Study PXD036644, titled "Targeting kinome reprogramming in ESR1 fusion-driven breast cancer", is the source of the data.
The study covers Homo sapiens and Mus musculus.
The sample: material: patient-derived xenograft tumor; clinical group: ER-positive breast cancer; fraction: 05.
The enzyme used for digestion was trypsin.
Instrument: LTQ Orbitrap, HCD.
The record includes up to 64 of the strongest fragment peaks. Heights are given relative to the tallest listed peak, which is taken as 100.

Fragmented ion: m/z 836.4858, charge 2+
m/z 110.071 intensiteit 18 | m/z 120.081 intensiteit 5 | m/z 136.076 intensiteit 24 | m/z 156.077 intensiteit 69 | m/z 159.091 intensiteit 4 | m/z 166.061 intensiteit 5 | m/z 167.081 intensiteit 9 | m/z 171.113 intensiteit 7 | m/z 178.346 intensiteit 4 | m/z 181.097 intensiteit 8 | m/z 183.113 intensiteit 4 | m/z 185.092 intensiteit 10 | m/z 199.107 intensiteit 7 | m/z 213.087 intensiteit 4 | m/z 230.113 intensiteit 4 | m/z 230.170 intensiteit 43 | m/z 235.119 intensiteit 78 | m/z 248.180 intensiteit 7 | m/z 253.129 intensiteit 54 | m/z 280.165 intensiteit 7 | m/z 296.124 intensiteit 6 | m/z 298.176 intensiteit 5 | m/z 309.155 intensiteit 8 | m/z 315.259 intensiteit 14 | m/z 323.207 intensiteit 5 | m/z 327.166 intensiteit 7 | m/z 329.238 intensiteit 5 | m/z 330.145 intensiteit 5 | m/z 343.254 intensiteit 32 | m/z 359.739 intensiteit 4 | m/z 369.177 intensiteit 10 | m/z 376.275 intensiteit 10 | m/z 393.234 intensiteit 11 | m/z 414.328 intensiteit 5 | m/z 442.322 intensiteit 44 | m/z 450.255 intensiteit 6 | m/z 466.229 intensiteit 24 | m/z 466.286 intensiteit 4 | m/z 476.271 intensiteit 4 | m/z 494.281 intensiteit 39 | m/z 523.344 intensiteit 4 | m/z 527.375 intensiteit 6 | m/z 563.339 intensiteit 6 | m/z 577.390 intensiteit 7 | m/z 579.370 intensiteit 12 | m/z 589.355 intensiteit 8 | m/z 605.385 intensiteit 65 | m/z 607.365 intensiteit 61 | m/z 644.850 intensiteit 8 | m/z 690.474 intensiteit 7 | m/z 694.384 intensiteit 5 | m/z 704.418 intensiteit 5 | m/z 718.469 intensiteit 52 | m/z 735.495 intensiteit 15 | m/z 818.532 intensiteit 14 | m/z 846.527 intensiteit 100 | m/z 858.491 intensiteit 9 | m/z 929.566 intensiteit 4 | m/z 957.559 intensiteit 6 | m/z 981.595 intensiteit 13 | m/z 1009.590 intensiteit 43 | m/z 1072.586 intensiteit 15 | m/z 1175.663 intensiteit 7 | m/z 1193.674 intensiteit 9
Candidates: {"(+229.16)-IVYLQYPSLIPH": 0.99}
Mods: a TMT 6/10/11-plex tag on the N-terminus | Elemental formula: C79[13C]4H127N16[15N]O19 | Error: -1.7 ppm | Explained intensity: 66% | From protein: Acylamino-acid-releasing enzyme (APEH, P13798) | Taxon: Homo sapiens | Peptide ends: one end was not made by the enzyme
Marked peaks: 110.071 imm. H, 136.076 imm. Y, 156.077 y1, 167.081 internal-PS-H2O, 185.092 internal-PS, 230.170 whole tag, 235.119 y2-H2O, 253.129 y2, 280.165 internal-PSL-H2O, 298.176 internal-PSL, 315.259 a1, 343.254 b1, 414.328 a2, 442.322 b2, 577.390 a3, 605.385 b3, 690.474 a4, 718.469 b4, 818.532 a5, 846.527 b5, 981.595 a6, 1009.590 b6, 1175.663 b8-H2O, 1193.674 b8